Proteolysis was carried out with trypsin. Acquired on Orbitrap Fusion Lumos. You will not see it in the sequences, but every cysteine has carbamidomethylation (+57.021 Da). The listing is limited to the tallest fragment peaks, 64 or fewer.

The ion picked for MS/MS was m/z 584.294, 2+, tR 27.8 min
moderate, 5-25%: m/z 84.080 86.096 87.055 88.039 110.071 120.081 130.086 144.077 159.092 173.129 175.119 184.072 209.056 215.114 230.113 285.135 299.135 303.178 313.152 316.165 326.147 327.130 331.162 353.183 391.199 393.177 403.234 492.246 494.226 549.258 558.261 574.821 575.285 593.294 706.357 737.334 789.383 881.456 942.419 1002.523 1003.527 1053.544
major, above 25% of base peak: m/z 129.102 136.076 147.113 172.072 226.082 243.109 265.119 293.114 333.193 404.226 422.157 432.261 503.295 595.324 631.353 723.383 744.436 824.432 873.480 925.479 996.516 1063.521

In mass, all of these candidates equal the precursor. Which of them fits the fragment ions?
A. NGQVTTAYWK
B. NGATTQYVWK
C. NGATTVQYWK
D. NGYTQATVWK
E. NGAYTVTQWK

Candidate B: NGATTQYVWK.

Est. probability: 0.99
Annotated peaks: 147.113 -> y1; 333.193 -> y2; 432.261 -> y3; 595.324 -> y4; 723.383 -> y5; 824.432 -> y6; 925.479 -> y7; 996.516 -> y8; 1053.544 -> y9; 172.072 -> b2; 243.109 -> b3; 129.102 -> y1-H2O; 130.086 -> y1-NH3; 316.165 -> y2-NH3; 706.357 -> y5-NH3; 226.082 -> b3-NH3; 326.147 -> b4-H2O; 327.130 -> b4-NH3; 87.055 -> a1; 144.077 -> a2; 215.114 -> a3; 575.285 -> parent-H2O++; 230.113 -> int TQ; 313.152 -> int TTQ-H2O; 331.162 -> int TTQ; 391.199 -> int QYV; 393.177 -> int TQY; 492.246 -> int TQYV; 494.226 -> int TTQY; 84.080 -> imm(K-NH3); 136.076 -> imm(Y); 159.092 -> imm(W)
Probable second peptide in the scan: YEELQVTAGR [z=2] - 175.119 -> y1; 293.114 -> b2; 303.178 -> y3; 404.226 -> y4; 422.157 -> b3; 503.295 -> y5; 631.353 -> y6; 744.436 -> y7; 873.480 -> y8; 1002.523 -> y9